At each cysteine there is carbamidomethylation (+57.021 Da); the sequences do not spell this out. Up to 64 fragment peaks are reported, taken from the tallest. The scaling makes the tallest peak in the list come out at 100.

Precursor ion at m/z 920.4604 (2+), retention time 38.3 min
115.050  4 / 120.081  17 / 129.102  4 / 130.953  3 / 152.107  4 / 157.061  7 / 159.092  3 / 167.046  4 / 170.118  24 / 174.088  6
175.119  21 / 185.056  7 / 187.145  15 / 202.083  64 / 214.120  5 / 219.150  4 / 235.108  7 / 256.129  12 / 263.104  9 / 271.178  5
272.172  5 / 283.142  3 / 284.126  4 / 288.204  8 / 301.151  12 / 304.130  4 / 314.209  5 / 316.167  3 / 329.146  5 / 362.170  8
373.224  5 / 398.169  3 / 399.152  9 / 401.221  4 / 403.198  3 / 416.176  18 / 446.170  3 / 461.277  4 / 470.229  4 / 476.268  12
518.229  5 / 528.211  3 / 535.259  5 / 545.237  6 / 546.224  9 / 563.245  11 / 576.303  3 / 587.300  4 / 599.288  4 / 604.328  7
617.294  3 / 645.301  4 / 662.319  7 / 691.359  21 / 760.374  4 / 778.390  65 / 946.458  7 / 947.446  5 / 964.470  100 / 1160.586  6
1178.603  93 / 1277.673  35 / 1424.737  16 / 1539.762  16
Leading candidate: SNVDFVK(hib)WSSQGMLR (confidence 0.90)
Error: +4.2 ppm | Explained intensity: 84% | Bond coverage: 12 of 14 | Neutral mass: 1838.906 Da
Matched peaks:
  175.12 y1
  288.20 y2
  476.27 y4
  604.33 y5
  691.36 y6
  778.39 y7
  964.47 y8
  1178.60 y9
  1277.67 y10
  1424.74 y11
  1539.76 y12
  202.08 b2
  301.15 b3
  416.18 b4
  563.25 b5
  662.32 b6
  271.18 y2-17
  587.30 y5-17
  760.37 y7-18
  946.46 y8-18
  947.45 y8-17
  1160.59 y9-18
  185.06 b2-17
  283.14 b3-18
  284.13 b3-17
  398.17 b4-18
  399.15 b4-17
  545.24 b5-18
  546.22 b5-17
  174.09 a2
  214.12 internal NV
  235.11 internal DF-28
  263.10 internal DF
  314.21 internal VK(hib)
  329.15 internal NVD
  362.17 internal VDF
  373.22 internal K(hib)W-28
  401.22 internal K(hib)W
  461.28 internal FVK(hib)
  576.30 internal DFVK(hib)
  120.08 F immonium
  159.09 W immonium

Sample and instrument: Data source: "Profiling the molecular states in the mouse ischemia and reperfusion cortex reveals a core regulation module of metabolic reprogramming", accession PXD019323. Origin (species): Mus musculus. Proteins were cut into peptides with trypsin. Run on Q Exactive Plus, fragmented with HCD.